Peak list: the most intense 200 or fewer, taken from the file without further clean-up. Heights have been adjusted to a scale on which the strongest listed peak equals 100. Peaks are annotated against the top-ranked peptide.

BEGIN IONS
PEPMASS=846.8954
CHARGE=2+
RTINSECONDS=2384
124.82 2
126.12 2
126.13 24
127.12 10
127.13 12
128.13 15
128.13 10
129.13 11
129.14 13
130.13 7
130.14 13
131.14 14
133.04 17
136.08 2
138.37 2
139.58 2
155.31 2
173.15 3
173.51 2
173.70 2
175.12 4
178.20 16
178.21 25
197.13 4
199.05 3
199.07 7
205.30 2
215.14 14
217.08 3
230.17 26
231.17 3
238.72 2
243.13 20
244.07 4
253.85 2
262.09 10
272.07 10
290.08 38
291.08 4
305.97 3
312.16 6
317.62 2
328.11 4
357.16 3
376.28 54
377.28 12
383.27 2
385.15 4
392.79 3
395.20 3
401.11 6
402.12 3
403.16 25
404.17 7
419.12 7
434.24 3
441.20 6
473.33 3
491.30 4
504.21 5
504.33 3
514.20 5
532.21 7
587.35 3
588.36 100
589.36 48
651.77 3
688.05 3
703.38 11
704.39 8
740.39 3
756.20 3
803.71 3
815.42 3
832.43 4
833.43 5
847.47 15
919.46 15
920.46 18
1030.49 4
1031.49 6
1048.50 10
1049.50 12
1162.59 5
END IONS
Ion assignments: y3+ at 588.36, y1+ at 376.28, y3+ M+1 at 589.36, int(EC[Carbamidomethyl]) at 290.08, tag ion at 230.17, b3+ at 403.16, tag reporter at 126.13, b2+ at 243.13, y6+ M+1 at 920.46, Imm-C(cam) at 133.04, y6+ at 919.46, tag reporter at 128.13, a2+ at 215.14, tag reporter at 131.14, tag reporter at 129.14, tag reporter at 130.14, y7+ M+1 at 1049.50, y1+ M+1 at 377.28, tag reporter at 127.13, y4+ at 703.38, tag reporter at 129.13, tag reporter at 127.12, y7+ at 1048.50, tag reporter at 128.13, int(EC[Carbamidomethyl]-CO) at 262.09, int(EC[Carbamidomethyl]-H2O) at 272.07, y4+ M+1 at 704.39, b4+ at 532.21, b3+ M+1 at 404.17, int(ES-H2O) at 199.07, tag reporter at 130.13, int(EC[Carbamidomethyl]E) at 419.12, int(EC[Carbamidomethyl]E-H2O) at 401.11, b4-H2O+ at 514.20, a4+ at 504.21, y5+ at 832.43, y2+ at 491.30, int(EC[Carbamidomethyl]) M+1 at 291.08, y7-H2O+ at 1030.49, b3-H2O+ at 385.15, int(DPD) at 328.11, int(EC[Carbamidomethyl]E-H2O) M+1 at 402.12, int(ES) at 217.08, tag ion M+1 at 231.17, tag reporter at 126.12
Match: LEC[Carbamidomethyl]ELESEDPDK[TMT6plex]
Chance of being right: 99%
Modifications: carbamidomethylation on C3 and a TMT 6/10/11-plex tag on K12
Elemental formula: C67[13C]4H114N15[15N]O29S
Precursor mass error: -0.0 ppm
Backbone bonds with an ion: 10 of 11
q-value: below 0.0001
Protein: Transport and Golgi organization protein 1 homolog (Mia3, Q8BI84)
Organism: Mus musculus
Observed mass: 1691.776 Da
Residues the ladder does not order: L1-E2

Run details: Material from Mus musculus was analysed. Sample conditions: run type: fraction series; material: liver; genotype: Hlcs floxed; time: 24 h fasted; tmt mix: eGFP-injected control and iCre-injected Hlcs liver knockout; fraction: 12. The enzyme used for digestion was trypsin. MS/MS on Orbitrap Fusion Lumos, fragmentation by HCD.